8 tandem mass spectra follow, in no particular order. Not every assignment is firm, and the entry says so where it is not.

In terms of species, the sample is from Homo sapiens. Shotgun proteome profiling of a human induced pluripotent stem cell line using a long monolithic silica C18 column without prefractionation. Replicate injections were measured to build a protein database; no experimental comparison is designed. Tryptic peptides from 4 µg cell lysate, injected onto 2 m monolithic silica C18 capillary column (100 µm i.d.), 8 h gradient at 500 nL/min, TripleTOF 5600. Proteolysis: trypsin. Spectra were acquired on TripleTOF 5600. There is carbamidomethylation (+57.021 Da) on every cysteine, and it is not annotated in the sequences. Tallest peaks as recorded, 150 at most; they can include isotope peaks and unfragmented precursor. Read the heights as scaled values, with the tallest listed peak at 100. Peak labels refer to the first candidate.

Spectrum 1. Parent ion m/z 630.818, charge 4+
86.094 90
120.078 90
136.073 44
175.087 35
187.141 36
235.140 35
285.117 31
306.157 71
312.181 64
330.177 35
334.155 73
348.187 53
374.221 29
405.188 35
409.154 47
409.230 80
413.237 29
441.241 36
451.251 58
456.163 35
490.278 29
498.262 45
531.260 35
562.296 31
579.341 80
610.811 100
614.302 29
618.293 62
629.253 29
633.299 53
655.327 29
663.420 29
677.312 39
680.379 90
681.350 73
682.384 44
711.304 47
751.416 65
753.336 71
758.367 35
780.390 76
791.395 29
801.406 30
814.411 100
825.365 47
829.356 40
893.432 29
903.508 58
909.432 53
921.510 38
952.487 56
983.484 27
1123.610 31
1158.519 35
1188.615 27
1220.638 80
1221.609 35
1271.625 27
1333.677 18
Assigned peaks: 86.094 (immonium L/I); 120.078 (immonium F); 680.379 (y(5)); 334.155 (b(2)); 306.157 (a(2)); 751.416 (y(6)); 903.508 (y(8)-H2O); 633.299 (b(5)); 136.073 (immonium Y); 682.384 (y(12)^2); 921.510 (y(8)); 562.296 (y(4)-NH3); 791.395 (b(13)-H2O^2)
Best hit: FWLADCHQVLETVGLATQLYR, good

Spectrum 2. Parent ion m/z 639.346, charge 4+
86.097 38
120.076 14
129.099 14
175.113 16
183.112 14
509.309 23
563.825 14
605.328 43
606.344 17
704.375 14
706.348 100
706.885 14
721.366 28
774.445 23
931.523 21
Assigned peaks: 706.348 (y(12)^2); 605.328 (y(10)^2); 86.097 (immonium L/I); 931.523 (b(8)); 704.375 (b(18)^3); 563.825 (b(10)-NH3^2)
Best hit: LPHWLLGNLVSDFVDTFRPTAR, tentative

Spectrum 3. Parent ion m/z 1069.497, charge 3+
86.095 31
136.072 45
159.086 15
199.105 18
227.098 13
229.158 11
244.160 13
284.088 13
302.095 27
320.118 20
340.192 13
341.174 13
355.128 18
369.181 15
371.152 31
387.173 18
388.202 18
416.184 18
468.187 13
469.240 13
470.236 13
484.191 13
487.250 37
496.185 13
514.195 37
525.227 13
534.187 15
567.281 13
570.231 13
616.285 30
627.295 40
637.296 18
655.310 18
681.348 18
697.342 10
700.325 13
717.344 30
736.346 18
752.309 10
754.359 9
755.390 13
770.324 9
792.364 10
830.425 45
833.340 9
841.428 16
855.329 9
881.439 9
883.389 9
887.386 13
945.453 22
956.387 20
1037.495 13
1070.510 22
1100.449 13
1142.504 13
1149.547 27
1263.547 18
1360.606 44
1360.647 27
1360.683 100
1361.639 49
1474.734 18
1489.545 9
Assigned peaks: 830.425 (y(7)); 487.250 (y(4)); 86.095 (immonium L/I); 616.285 (y(5)); 717.344 (y(6)); 1149.547 (y(10)); 1360.647 (y(12)); 302.095 (b(3)); 945.453 (y(8)); 655.310 (int. PEIEW); 736.346 (b(7)-H2O); 700.325 (y(6)-NH3); 284.088 (b(3)-H2O); 469.240 (y(4)-H2O); 754.359 (b(7)); 883.389 (b(8))
Best hit: EGDIPEIEWWDSYIIPNGFDLTEENPK, good

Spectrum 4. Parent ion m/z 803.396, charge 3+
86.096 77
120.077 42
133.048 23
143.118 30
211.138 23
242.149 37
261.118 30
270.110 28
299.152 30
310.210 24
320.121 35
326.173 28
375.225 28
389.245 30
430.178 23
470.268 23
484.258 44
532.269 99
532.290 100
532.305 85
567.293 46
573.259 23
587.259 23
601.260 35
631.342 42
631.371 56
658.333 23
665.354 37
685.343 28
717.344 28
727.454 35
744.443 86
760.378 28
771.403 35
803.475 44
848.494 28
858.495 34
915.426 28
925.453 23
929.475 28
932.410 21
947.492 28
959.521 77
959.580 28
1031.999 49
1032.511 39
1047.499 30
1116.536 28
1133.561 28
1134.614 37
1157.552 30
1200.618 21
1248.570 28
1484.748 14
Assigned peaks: 86.096 (immonium L/I); 120.077 (immonium F); 665.354 (y(5)); 389.245 (y(3)); 1047.499 (b(9)); 1133.561 (y(9)); 270.110 (b(3)-H2O); 1116.536 (y(9)-NH3); 1248.570 (y(10))
Best hit: ATDYPCLLILDPQNEFETLR, good

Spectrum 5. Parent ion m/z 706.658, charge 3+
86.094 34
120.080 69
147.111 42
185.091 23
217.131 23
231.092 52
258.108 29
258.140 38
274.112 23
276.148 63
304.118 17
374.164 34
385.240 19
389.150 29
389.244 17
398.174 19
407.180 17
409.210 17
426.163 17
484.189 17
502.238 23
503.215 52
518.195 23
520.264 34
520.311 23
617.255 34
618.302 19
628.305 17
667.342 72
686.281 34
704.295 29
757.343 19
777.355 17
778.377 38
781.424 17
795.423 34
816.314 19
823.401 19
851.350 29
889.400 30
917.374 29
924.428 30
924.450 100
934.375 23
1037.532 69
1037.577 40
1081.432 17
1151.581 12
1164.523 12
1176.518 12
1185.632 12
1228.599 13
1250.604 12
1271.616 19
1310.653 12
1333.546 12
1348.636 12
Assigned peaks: 924.450 (y(7)); 667.342 (y(5)); 120.080 (immonium F); 1037.532 (y(8)); 231.092 (b(2)); 503.215 (int. EPFE); 147.111 (y(1)); 258.140 (y(2)-H2O); 778.377 (y(6)-NH3); 86.094 (immonium L/I); 617.255 (int. PFEEN); 795.423 (y(6)); 934.375 (b(8)); 1271.616 (y(10)); 1081.432 (b(9)); 389.244 (y(3)); 1176.518 (b(10)-H2O)
Best hit: TEPFEENSFLEQFMIEK, firm

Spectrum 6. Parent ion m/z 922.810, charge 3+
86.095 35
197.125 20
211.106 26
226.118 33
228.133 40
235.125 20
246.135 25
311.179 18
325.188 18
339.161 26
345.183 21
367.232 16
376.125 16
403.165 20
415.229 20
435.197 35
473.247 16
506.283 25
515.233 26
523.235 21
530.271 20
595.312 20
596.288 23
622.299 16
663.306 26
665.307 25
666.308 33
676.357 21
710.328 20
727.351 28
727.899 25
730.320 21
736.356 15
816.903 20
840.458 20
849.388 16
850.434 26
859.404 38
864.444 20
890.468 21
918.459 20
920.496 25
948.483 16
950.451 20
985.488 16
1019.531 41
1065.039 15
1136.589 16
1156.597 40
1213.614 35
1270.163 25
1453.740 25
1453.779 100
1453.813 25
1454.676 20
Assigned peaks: 1453.779 (y(13)); 1019.531 (y(9)); 1156.597 (y(10)); 228.133 (b(2)); 1213.614 (y(21)^2); 86.095 (immonium L/I); 435.197 (y(3)); 211.106 (b(2)-NH3); 665.307 (y(5)); 1270.163 (y(22)^2); 376.125 (int. CSQ); 948.483 (y(8)); 736.356 (y(6))
Best hit: VQINAICSQWLPISHAVLAMVCQK, good

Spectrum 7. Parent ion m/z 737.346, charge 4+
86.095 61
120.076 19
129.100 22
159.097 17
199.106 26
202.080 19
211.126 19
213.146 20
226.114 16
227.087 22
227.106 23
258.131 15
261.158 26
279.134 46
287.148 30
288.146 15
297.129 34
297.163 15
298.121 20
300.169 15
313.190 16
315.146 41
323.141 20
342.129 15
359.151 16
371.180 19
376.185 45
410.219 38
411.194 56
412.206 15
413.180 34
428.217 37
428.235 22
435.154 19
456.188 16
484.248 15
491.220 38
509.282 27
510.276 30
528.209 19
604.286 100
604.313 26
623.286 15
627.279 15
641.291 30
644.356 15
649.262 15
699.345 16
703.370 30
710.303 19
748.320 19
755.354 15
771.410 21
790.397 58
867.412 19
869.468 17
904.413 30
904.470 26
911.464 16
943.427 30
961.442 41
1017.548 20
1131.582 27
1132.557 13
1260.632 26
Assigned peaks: 604.286 (y(5)); 86.095 (immonium L/I); 790.397 (y(7)); 376.185 (y(3)); 315.146 (b(2)); 961.442 (b(8)); 410.219 (b(3)-H2O); 491.220 (y(4)); 297.129 (b(2)-H2O); 943.427 (b(8)-H2O); 287.148 (a(2)); 510.276 (b(4)-NH3); 703.370 (y(6)); 509.282 (b(4)-H2O); 1131.582 (y(10)); 1260.632 (y(11)); 261.158 (y(2)); 428.235 (b(3)); 298.121 (b(2)-NH3); 435.154 (int. FDGD); 528.209 (int. DPEW); 359.151 (y(3)-NH3); 342.129 (int. DPE)
Best hit: QWIVFDGDVDPEWVENLNSVLDDNK, good

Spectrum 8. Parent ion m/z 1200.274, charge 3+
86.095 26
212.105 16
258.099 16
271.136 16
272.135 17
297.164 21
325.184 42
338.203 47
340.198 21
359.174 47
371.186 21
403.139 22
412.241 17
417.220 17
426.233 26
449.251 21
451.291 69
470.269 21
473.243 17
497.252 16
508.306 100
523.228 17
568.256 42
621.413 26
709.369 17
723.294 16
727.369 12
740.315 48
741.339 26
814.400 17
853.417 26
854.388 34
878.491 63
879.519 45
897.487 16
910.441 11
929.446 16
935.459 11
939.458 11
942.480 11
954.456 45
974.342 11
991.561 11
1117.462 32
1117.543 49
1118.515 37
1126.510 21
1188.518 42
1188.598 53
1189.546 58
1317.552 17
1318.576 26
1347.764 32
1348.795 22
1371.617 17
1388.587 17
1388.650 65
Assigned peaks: 508.306 (b(5)); 451.291 (b(4)); 1388.650 (y(11)); 878.491 (b(8)); 740.315 (y(5)); 338.203 (b(3)); 954.456 (y(7)); 325.184 (int. PNI); 1347.764 (b(12)); 86.095 (immonium L/I); 403.139 (int. CQN); 1126.510 (y(19)^2); 272.135 (y(2)-NH3); 417.220 (y(3)); 1371.617 (y(11)-NH3); 723.294 (y(5)-NH3); 991.561 (b(9))
Best hit: (-17.03)-QILLGIQELLNEPNIQDPAQAEAYTIYCQNR, good